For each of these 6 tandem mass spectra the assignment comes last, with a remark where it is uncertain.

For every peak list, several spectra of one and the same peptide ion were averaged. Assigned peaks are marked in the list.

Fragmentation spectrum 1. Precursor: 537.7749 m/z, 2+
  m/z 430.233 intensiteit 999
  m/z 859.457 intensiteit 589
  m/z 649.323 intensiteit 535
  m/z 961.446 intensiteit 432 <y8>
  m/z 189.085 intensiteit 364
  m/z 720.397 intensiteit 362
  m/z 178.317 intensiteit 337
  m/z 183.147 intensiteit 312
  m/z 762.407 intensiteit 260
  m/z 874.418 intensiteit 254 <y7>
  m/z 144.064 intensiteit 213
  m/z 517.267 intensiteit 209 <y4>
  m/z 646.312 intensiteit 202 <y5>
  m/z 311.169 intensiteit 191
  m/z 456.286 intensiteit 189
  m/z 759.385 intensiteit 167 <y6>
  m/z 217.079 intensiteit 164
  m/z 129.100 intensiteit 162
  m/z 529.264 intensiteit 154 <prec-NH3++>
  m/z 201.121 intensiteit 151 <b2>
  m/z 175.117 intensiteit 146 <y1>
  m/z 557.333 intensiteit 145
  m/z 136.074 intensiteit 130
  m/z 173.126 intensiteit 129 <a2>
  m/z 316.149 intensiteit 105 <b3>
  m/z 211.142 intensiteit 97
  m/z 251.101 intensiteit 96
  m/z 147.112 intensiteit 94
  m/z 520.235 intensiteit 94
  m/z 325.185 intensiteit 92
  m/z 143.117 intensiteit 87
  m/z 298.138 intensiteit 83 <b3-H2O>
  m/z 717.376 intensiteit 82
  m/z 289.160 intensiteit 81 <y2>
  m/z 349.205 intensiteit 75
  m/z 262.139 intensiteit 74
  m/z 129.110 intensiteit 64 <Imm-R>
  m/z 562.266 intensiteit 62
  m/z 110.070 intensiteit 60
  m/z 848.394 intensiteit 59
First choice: ISDLEVENR
Confidence: firm
Modifications: none
Theoretical neutral mass: 1073.5353 Da
Species: Escherichia coli

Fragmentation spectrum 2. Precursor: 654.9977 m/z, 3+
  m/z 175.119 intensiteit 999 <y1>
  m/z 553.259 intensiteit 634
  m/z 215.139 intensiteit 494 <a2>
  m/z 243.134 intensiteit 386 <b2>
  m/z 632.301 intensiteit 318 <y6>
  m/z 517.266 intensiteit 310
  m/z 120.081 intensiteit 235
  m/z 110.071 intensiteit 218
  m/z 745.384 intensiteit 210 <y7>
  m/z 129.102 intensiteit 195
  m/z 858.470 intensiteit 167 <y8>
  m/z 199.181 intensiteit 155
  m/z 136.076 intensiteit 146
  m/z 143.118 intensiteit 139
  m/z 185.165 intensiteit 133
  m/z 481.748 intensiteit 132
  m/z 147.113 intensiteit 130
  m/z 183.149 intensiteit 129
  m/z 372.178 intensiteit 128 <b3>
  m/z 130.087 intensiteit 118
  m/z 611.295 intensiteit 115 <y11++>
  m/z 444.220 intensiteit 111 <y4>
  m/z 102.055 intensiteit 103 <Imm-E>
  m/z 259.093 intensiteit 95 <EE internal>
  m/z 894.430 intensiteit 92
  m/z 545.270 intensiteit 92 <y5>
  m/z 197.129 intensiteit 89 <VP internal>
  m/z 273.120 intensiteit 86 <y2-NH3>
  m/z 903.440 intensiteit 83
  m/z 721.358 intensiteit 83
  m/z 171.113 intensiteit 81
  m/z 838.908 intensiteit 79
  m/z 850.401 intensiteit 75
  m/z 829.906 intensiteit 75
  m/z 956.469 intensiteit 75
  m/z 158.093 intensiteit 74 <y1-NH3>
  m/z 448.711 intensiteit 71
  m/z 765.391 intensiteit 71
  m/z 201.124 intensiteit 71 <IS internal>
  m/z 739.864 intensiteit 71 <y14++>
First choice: IEELTGVPIDIISTGPDR + a potassium ion in place of a proton (+37.956 Da) (site open)
Confidence: firm
Species: Escherichia coli

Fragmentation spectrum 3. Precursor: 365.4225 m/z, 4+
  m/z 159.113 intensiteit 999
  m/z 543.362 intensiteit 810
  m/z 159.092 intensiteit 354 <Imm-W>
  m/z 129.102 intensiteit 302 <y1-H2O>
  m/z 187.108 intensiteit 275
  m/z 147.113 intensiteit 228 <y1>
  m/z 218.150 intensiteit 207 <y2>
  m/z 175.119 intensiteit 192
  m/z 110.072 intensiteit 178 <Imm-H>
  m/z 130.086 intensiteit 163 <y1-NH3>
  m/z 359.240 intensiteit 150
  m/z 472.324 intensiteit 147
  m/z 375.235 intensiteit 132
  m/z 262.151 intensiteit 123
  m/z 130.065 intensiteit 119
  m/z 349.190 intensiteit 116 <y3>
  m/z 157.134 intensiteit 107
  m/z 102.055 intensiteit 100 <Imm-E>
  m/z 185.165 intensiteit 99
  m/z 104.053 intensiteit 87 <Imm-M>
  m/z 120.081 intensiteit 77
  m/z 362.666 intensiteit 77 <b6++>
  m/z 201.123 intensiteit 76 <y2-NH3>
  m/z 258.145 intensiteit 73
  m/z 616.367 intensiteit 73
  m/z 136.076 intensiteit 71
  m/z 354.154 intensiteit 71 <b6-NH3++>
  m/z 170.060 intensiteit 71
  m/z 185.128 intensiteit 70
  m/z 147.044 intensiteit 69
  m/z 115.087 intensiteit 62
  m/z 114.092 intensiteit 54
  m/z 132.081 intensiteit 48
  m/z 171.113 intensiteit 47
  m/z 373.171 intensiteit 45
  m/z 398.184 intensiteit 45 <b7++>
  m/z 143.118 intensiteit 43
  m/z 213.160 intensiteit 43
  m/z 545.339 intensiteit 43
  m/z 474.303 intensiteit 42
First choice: KDLHDDAEWMAK
Confidence: good
Modifications: none
Theoretical neutral mass: 1457.6609 Da
Species: Escherichia coli

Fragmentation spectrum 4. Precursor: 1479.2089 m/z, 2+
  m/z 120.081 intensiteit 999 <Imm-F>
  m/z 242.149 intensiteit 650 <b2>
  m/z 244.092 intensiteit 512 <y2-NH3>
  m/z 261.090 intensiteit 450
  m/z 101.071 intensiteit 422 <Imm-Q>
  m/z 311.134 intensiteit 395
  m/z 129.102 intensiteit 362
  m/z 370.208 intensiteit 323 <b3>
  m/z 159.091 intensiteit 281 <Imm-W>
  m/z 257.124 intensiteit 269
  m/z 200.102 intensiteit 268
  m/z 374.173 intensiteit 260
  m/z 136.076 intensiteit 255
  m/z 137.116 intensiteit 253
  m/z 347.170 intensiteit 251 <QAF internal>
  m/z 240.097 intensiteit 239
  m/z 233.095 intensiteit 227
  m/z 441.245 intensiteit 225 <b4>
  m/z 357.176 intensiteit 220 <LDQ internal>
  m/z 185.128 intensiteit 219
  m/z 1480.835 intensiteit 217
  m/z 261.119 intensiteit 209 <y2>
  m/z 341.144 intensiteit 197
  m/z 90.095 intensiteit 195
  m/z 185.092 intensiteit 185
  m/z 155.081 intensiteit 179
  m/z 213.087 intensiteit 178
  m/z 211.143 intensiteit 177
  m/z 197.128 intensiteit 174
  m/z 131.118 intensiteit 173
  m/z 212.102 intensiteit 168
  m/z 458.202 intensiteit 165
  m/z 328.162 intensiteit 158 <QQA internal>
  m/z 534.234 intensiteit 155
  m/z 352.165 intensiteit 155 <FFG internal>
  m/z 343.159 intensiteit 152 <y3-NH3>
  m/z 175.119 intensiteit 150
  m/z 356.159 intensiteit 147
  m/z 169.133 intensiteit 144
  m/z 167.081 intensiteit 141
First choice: IQQAFFGLFTGETEDKWGWLDQVNQ
Confidence: tentative

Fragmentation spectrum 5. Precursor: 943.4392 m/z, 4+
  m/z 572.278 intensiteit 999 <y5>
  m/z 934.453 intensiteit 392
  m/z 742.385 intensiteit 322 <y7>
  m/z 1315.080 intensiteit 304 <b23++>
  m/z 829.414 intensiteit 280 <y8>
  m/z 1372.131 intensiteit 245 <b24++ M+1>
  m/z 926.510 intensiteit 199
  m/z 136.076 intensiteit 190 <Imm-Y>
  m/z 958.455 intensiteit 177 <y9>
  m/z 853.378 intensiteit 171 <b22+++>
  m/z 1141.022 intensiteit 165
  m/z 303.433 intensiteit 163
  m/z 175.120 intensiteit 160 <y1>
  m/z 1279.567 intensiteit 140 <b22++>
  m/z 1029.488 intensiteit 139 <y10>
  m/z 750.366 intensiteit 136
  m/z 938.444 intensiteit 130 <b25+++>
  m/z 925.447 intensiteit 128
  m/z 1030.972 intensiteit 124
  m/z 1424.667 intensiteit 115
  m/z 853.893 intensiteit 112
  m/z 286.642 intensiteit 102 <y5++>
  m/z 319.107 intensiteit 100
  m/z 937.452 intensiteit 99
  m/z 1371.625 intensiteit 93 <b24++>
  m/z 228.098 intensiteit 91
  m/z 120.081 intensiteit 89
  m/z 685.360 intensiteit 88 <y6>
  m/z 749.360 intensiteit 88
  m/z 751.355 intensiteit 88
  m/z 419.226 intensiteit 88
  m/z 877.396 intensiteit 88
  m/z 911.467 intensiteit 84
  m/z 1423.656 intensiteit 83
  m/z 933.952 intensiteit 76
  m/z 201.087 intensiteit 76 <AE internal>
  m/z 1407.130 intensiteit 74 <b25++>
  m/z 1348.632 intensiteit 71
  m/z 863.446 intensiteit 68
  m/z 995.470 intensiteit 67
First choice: IGYLC(cam)SNHSISDAEDRLQGYYDALAESGIPANDR
Confidence: good
Modifications: carbamidomethylation on C5
Theoretical neutral mass: 3769.7278 Da

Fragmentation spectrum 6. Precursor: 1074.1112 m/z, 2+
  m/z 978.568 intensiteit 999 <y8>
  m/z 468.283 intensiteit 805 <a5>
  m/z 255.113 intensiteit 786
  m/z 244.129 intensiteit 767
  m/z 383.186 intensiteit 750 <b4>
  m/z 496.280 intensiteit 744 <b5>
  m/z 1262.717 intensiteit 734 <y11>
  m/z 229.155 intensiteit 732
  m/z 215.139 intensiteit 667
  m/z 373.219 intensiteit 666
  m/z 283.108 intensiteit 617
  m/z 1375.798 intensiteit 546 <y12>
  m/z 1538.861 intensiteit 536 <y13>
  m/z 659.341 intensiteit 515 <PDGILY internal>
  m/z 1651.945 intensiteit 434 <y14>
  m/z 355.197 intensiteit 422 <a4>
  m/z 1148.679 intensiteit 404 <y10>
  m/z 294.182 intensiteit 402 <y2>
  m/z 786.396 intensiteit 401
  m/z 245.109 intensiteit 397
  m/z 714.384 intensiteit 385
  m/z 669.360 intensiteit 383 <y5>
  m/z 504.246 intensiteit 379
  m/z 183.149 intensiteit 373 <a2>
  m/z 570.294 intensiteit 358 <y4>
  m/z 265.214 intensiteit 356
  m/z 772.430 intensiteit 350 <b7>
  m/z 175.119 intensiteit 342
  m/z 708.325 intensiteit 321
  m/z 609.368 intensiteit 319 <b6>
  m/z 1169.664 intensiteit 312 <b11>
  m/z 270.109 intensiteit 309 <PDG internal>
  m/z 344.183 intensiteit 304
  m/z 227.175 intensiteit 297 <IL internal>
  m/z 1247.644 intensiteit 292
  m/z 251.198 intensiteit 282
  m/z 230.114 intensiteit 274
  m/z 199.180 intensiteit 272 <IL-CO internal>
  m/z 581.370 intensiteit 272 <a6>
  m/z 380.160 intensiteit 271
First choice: IPDGILYINGLPLVVFEFK
Confidence: firm
Modifications: none
Theoretical neutral mass: 2146.2078 Da

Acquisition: Taxonomy: Escherichia coli. MS2 fragmentation method: HCD.